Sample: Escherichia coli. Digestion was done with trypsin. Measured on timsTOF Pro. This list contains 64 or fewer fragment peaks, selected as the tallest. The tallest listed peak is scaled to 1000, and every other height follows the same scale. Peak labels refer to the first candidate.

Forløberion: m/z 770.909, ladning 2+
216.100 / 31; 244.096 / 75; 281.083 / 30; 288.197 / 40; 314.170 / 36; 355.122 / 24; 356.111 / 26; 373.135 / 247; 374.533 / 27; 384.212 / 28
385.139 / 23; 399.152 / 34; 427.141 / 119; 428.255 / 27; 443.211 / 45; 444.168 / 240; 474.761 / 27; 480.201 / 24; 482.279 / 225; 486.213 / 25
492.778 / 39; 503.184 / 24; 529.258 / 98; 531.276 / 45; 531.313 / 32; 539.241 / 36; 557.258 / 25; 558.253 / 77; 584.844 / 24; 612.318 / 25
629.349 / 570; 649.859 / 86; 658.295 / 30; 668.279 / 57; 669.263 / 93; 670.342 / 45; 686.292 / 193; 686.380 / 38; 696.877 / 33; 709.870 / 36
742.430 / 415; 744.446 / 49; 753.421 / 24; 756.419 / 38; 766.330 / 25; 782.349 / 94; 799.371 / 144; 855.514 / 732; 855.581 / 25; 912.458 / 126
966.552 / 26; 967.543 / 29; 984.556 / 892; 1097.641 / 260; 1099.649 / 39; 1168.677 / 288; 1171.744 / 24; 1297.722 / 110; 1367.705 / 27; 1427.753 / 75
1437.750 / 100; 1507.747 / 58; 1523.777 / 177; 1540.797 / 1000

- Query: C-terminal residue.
  Arginine [R].

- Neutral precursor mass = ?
  1539.803 Da = 2 × (m/z − 1.00728).

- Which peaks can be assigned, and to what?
  1540.797 [prec], 984.556 [y8], 855.514 [y7], 629.349 [y5], 742.430 [y6], 1168.677 [y10], 1097.641 [y9], 373.135 [b3], 444.168 [b4], 482.279 [y4], 686.292 [b6], 799.371 [b7], 912.458 [b8], 427.141 [b4-NH3], 1297.722 [y11], 529.258 [a5], 782.349 [b7-NH3], 669.263 [b6-NH3], 244.096 [b2], 668.279 [b6-H2O], 443.211 [internal-EEAL], 288.197 [y2], 492.778 [y8(2+)], 539.241 [b5-H2O], 314.170 [internal-EAL], 216.100 [a2], 967.543 [y8-NH3], 428.255 [y7(2+)], 966.552 [y8-H2O], 356.111 [b3-NH3], 557.258 [b5], 612.318 [y5-NH3], 584.844 [y10(2+)], 355.122 [b3-H2O]

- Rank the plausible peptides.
  1. NEEALELLFGHLR (99%)

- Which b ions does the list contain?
  b2, b3, b4, b5, b6, b7 and b8.

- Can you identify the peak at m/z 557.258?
  The ion observed at m/z 557.258 is b5. It represents the first 5 residues (NEEAL), charge 1+.

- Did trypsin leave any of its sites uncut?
  No, none.